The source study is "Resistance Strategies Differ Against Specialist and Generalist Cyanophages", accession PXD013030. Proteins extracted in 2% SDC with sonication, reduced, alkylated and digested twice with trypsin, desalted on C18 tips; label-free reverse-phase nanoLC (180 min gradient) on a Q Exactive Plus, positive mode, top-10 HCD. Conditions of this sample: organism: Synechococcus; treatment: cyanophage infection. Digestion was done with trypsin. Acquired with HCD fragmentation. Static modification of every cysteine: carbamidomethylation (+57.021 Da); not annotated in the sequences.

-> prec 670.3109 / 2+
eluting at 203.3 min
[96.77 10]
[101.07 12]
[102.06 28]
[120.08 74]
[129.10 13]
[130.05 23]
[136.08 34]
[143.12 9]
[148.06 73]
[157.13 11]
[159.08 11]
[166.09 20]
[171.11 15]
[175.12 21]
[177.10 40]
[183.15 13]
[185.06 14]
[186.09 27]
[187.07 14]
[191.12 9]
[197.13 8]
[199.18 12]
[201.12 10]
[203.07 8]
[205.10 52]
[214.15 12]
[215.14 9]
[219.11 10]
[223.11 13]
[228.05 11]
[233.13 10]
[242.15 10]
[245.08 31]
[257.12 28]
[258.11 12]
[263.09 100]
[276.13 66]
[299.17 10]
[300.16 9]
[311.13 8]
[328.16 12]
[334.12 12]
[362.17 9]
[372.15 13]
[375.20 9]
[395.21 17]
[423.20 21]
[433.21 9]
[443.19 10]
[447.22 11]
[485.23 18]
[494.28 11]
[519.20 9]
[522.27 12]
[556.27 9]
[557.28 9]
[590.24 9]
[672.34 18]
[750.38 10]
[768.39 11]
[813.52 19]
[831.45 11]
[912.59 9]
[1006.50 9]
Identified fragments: Imm-E 102.06, Imm-F 120.08, y1-H2O 130.05, y1 148.06, int(AD-CO) 159.08, a2 177.10, int(AN) 186.09, int(AD) 187.07, int(FA-CO) 191.12, b2 205.10, int(FA) 219.11, y2-H2O 245.08, int(ANA) 257.12, int(AAD) 258.11, y2 263.09, b3 276.13, int(LAN) 299.17, int(DLA) 300.16, y3 334.12, int(FVD) 362.17, int(NAAD) 372.15, a4 395.21, b4 423.20, int(AFVD) 433.21, y5 519.20, b5 522.27, y6 590.24, b7 750.38, b10 1006.50
What it could be:
* GFAFVDLANAADE (99%)
Modified residues: none | Chemical formula: C60H86N14O21 | Mass error: -1.5 ppm | Bond coverage: 9 of 12 | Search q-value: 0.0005 | Termini: one end was not made by the enzyme | Stretches of unproven order: G1-F2, D6-L7, N9-A10